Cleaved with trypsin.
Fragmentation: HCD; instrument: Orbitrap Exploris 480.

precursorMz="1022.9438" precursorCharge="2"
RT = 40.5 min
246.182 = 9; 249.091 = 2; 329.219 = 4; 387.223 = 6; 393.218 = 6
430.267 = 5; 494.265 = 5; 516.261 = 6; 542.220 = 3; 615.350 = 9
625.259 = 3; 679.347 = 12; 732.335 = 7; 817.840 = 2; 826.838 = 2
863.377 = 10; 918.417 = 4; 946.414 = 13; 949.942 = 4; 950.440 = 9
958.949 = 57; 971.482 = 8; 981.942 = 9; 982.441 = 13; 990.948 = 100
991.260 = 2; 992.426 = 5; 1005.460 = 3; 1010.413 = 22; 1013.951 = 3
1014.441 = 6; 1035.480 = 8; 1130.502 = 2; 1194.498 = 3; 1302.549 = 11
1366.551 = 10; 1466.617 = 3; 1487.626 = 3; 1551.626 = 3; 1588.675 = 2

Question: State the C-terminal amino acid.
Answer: K, lysine.

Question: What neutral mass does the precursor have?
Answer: The expression (m/z − 1.00728) × 2 evaluates to 2043.873 Da.

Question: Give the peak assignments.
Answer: y2 +VK (246.182), y3 +M(ox) (393.218), y4 +T (494.265), y6 +GQ (679.347), y10 (1035.480), b4 (516.261), b6 +SE (732.335), b7 +M (863.377), b8 +M(ox) (1010.413), b10 +PS (1194.498), b12 +GD (1366.551), b14 +GQ (1551.626), b15²⁺ +T (826.838), y3-CH4SO (329.219), y4-CH4SO (430.267), y6-CH4SO (615.350), y10-CH4SO (971.482), b8-CH4SO (946.414), b10-CH4SO (1130.502), b12-CH4SO (1302.549), b14-CH4SO (1487.626), b15-CH4SO (1588.675), b15-H2O²⁺ (817.840), parent-CH4SO²⁺ (990.948), parent-H2O²⁺ (1013.951), parent-NH3²⁺ (1014.441), int PSGDGQ (542.220)

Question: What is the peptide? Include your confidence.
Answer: RVMESEMM(ox)PSGDGQTM(ox)VK, 0.95

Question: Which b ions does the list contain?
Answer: b4, b6, b7, b8, b10, b12, b14 and b15.

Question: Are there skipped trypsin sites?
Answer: 1, after R1.